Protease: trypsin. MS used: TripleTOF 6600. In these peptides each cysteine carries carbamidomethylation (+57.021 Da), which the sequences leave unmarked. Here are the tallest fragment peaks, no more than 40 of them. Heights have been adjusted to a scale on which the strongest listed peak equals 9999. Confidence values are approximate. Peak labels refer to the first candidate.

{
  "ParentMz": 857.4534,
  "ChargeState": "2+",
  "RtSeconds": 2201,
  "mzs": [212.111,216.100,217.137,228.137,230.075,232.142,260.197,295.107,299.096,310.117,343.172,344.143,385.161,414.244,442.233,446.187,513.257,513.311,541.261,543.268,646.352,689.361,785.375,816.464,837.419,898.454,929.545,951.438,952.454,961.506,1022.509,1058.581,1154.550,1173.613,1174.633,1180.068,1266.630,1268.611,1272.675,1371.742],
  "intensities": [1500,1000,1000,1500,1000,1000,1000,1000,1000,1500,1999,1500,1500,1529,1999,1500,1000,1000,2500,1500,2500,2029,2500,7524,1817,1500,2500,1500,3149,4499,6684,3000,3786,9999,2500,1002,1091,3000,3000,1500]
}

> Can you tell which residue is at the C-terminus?
Arginine [R].

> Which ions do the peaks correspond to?
646.35 = y6; 816.46 = y8; 929.55 = y9; 1058.58 = y10; 1173.61 = y11; 1272.68 = y12; 1371.74 = y13; 228.14 = b2; 442.23 = b4; 785.38 = b7; 898.45 = b8; 230.08 = internal ND

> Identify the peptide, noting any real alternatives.
LNDVVDEIGLGESVVR - confident

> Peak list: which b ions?
b2, b4, b7 and b8.